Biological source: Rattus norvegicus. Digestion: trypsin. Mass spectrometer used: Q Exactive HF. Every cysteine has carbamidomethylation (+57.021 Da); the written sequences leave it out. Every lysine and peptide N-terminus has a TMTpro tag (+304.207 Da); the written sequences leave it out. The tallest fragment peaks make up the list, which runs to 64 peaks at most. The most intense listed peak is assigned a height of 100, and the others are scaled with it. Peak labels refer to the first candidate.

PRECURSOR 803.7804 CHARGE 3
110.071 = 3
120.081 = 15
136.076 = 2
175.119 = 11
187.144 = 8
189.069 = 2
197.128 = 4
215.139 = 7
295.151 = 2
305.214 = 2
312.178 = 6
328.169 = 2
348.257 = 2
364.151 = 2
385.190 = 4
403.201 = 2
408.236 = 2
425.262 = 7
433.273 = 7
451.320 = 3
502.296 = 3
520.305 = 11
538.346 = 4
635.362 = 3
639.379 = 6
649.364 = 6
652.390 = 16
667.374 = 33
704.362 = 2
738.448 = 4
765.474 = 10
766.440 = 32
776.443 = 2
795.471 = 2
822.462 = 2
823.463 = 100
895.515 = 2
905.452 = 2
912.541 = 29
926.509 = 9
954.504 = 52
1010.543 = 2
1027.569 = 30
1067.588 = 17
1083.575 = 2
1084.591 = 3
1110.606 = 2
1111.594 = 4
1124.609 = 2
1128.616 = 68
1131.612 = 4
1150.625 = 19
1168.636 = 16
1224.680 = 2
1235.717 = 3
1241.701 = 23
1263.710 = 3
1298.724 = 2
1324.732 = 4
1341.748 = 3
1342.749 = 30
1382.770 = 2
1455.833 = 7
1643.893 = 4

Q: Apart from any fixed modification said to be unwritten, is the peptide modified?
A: Negative.

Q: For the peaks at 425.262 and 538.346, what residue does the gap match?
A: Between the peaks lies a gap of 113.084, matching leucine or isoleucine (L/I), for which the residue mass is 113.084.

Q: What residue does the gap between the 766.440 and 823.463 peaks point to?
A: Delta = 57.023; match: glycine (G) (residue mass 57.021).

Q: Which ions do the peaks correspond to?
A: {"110.071": "immonium H", "120.081": "immonium F", "175.119": "y1", "187.144": "internal LT-CO", "189.069": "internal GM", "197.128": "internal LT-H2O", "215.139": "internal LT", "295.151": "y2-NH3", "305.214": "tag ion", "312.178": "y2", "364.151": "internal TDF", "403.201": "internal GMLT", "408.236": "y3-NH3", "425.262": "y3", "433.273": "b1", "502.296": "b2-H2O", "520.305": "b2", "538.346": "y4", "635.362": "y5-NH3", "639.379": "a3", "649.364": "b3-H2O", "652.390": "y5", "667.374": "b3", "738.448": "a4", "765.474": "y6", "766.440": "b4", "795.471": "a5", "823.463": "b5", "895.515": "y7-NH3", "912.541": "y7", "926.509": "a6", "954.504": "b6", "1010.543": "y8-NH3", "1027.569": "y8", "1067.588": "b7", "1110.606": "y9-H2O", "1111.594": "y9-NH3", "1128.616": "y9", "1150.625": "b8-H2O", "1168.636": "b8", "1224.680": "y10-NH3", "1241.701": "y10", "1263.710": "b9-H2O", "1324.732": "y11-H2O", "1342.749": "y11", "1382.770": "b10", "1455.833": "y12", "1643.893": "y14"}

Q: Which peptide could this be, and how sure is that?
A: QSFVGMLTITDFINILHR
Assignment confidence: 0.99
Alternatives: none

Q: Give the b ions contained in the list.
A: b1, b2, b3, b4, b5, b6, b7, b8 and b10.